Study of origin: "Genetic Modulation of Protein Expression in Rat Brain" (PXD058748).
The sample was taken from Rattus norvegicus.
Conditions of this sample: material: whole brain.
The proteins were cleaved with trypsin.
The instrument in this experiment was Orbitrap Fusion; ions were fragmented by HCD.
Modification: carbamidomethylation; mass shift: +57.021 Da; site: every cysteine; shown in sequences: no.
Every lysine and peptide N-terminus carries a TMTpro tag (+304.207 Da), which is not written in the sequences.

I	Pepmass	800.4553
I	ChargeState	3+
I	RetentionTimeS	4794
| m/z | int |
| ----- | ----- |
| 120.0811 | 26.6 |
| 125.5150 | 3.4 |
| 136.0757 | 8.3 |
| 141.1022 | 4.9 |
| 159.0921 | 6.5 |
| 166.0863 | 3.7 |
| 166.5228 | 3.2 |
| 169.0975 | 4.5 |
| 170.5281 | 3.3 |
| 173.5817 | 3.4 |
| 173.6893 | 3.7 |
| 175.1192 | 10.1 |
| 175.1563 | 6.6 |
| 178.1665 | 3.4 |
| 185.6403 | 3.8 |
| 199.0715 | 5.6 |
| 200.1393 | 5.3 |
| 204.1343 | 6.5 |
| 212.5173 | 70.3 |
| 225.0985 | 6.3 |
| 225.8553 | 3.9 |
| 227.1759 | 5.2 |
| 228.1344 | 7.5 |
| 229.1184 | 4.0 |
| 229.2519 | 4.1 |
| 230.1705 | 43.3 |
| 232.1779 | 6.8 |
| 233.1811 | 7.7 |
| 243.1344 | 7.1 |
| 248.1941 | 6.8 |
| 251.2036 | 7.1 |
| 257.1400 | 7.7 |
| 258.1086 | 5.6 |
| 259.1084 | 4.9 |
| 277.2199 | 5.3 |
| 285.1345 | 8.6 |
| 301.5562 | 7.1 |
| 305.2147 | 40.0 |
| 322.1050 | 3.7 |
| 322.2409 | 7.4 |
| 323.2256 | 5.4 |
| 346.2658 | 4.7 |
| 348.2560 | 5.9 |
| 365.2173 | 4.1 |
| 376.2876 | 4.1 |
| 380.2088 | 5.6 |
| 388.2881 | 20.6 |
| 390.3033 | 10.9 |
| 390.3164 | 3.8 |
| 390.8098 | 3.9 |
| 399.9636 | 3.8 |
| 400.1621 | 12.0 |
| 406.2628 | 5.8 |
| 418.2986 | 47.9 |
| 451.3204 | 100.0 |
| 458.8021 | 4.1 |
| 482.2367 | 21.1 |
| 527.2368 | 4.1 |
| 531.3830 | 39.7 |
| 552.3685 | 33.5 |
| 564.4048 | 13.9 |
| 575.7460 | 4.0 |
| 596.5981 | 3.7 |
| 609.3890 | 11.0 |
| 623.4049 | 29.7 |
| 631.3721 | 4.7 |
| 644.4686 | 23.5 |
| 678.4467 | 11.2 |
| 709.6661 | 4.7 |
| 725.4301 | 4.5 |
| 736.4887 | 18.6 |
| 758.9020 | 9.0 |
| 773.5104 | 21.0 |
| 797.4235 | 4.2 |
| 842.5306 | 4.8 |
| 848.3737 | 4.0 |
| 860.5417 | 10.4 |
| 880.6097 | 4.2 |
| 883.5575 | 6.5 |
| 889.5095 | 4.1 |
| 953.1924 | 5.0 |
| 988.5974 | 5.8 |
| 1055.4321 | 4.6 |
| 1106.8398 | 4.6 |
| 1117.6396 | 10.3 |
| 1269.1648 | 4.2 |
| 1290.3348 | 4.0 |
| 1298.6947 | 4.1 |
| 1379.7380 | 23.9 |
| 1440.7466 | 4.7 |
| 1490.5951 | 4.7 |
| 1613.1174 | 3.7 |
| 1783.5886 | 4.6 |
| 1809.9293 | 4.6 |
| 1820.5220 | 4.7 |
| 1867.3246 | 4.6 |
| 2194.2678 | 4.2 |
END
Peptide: LLLESQEFDHFLATK
Certainty: 99%
Chemical formula: C99[13C]14H177N21[15N]4O31 | Precursor mass error: +2.0 ppm | Bond coverage: 13 of 14 | Species: Rattus norvegicus | Neutral mass: 2398.344 Da
Marked peaks: [(451.3204, "y1"), (552.3685, "y2"), (623.4049, "y3"), (736.4887, "y4"), (883.5575, "y5"), (418.2986, "b1"), (531.3830, "b2"), (644.4686, "b3"), (773.5104, "b4"), (860.5417, "b5"), (988.5974, "b6"), (1117.6396, "b7"), (1379.7380, "b9"), (758.9020, "b10^2"), (842.5306, "b5-H2O"), (390.3033, "a1"), (227.1759, "LL internal"), (243.1344, "LE internal"), (257.1400, "HF-CO internal"), (258.1086, "QE internal"), (285.1345, "HF internal"), (400.1621, "FDH internal"), (120.0811, "immonium F"), (305.2147, "whole tag")]